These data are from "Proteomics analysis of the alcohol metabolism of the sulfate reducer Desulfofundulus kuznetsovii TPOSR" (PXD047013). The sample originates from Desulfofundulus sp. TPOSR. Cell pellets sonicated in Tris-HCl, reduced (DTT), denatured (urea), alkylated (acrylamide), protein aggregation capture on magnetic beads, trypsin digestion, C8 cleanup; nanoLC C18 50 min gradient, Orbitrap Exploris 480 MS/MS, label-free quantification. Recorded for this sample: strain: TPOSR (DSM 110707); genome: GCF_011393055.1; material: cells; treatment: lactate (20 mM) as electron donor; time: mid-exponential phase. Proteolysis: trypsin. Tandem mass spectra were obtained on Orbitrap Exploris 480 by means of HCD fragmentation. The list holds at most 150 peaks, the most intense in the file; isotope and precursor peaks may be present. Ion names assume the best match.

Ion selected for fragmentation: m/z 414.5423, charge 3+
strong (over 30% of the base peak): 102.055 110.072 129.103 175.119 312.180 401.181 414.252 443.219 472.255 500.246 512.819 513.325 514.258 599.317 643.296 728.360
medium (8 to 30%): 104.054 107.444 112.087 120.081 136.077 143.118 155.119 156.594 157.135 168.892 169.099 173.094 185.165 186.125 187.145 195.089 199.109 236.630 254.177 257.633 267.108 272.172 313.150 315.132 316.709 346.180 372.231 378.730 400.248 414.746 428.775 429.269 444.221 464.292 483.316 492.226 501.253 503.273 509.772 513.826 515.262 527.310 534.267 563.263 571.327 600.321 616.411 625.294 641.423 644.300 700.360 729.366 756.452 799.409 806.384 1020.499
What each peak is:
y1 +R	175.119
y2 +H	312.180
y2^2+	156.594
y3 +M	443.219
y4 +A	514.258
y4^2+	257.633
y5 +E	643.296
b3 +DRE	401.181
b4 +V	500.246
b5 +V	599.317
b6 +E	728.360
b7 +A	799.409
y5-H2O	625.294
y5-H2O^2+	313.150
a4	472.255
a6	700.360
imm. E	102.055
imm. M	104.054
imm. H	110.072
imm. R-NH3	112.087
y3 isotope	444.221
b4 isotope	501.253
y4 isotope	515.262
b5 isotope	600.321
y5 isotope	644.300
b6 isotope	729.366
Potential peptides:
1. DREVVEAMHR (confidence 99%)
Calculated mass: 1240.5983 Da; Matched intensity: 51%; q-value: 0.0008; Observed mass: 1240.605 Da; Residues the ladder does not order: D1-E3